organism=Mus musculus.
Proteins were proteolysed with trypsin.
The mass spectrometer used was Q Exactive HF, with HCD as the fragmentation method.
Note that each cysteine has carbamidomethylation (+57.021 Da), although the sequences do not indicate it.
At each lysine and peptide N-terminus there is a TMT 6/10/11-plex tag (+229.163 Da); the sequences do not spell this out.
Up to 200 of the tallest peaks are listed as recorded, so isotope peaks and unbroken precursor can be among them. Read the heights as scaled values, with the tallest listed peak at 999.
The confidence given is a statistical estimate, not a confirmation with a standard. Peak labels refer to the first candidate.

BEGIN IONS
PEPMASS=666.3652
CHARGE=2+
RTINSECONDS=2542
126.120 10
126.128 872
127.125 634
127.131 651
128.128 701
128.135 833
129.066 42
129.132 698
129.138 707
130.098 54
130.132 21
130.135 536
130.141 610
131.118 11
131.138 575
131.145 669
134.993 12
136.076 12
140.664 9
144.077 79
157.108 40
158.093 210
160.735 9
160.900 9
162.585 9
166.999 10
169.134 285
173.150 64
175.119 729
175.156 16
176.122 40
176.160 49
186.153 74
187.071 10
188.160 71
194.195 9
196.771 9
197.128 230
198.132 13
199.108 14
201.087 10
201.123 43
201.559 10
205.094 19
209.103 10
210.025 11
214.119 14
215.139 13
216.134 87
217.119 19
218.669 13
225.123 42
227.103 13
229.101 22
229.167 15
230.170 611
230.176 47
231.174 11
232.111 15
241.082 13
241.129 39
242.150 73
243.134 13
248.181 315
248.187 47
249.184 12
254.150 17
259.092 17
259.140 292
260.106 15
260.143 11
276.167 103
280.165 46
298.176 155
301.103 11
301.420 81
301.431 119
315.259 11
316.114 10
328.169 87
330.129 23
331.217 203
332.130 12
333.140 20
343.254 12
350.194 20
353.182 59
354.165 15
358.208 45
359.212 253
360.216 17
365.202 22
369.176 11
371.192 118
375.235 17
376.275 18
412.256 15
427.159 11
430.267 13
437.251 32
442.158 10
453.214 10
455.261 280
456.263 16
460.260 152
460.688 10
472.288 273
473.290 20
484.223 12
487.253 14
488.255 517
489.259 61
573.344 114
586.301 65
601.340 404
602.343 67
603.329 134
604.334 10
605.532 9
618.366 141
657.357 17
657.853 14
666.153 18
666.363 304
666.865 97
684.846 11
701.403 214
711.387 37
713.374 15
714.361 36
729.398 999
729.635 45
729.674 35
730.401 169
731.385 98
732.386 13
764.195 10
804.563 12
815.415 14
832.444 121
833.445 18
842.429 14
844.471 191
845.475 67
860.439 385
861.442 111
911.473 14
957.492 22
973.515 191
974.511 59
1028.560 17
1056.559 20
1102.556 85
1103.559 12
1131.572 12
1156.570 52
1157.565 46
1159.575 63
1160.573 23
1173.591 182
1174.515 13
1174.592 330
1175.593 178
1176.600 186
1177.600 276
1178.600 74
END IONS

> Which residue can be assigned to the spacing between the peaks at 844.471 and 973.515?
Difference 129.044, in line with glutamate (E) (residue mass 129.043).

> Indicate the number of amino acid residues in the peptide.
It contains 9 residues.

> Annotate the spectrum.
[(729.40, "b4"), (126.13, "tag reporter"), (128.14, "tag reporter"), (175.12, "y1"), (129.14, "tag reporter"), (128.13, "tag reporter"), (129.13, "tag reporter"), (131.15, "tag reporter"), (127.13, "tag reporter"), (127.13, "tag reporter"), (230.17, "intact tag"), (130.14, "tag reporter"), (131.14, "tag reporter"), (130.14, "tag reporter"), (488.26, "b2"), (601.34, "b3"), (860.44, "b5"), (666.36, "p(2+)"), (259.14, "y2-NH3"), (169.13, "internal PV-CO"), (455.26, "y4-NH3"), (472.29, "y4"), (359.21, "b1"), (197.13, "internal PV"), (701.40, "a4"), (158.09, "y1-NH3"), (331.22, "a1"), (844.47, "y7"), (973.52, "y8"), (730.40, "b4 13C"), (298.18, "internal PVT"), (460.26, "a2"), (603.33, "y5"), (832.44, "a5"), (371.19, "internal ELQ"), (573.34, "a3"), (861.44, "b5 13C"), (276.17, "y2"), (731.39, "y6"), (666.87, "p(2+) 13C"), (328.17, "internal MPV"), (242.15, "internal LQ"), (602.34, "b3 13C"), (845.48, "y7 13C"), (586.30, "y5-NH3"), (489.26, "b2 13C"), (353.18, "internal ELQ-H2O"), (974.51, "y8 13C"), (280.17, "internal PVT-H2O"), (358.21, "y3-NH3"), (201.12, "internal VT"), (225.12, "internal EL-H2O"), (157.11, "y1-H2O"), (176.12, "y1 13C"), (711.39, "b4-H2O"), (714.36, "y6-NH3"), (957.49, "b6"), (229.10, "internal MP"), (130.13, "tag reporter"), (473.29, "y4 13C"), (1056.56, "b7"), (833.45, "a5 13C"), (1028.56, "a7"), (657.36, "p-H2O(2+)"), (360.22, "b1 13C"), (375.24, "y3"), (456.26, "y4-NH3 13C"), (713.37, "y6-H2O"), (260.11, "internal QM"), (232.11, "internal QM-CO"), (842.43, "b5-H2O"), (657.85, "p-H2O(2+) 13C"), (732.39, "y6 13C"), (243.13, "internal EL"), (198.13, "internal PV 13C"), (215.14, "internal EL-CO"), (231.17, "intact tag 13C"), (260.14, "y2-NH3 13C"), (126.12, "tag reporter"), (604.33, "y5 13C")]

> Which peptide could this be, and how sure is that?
EELQMPVTR
ID confidence: 99%
Next best: nothing close

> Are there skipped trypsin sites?
No, none.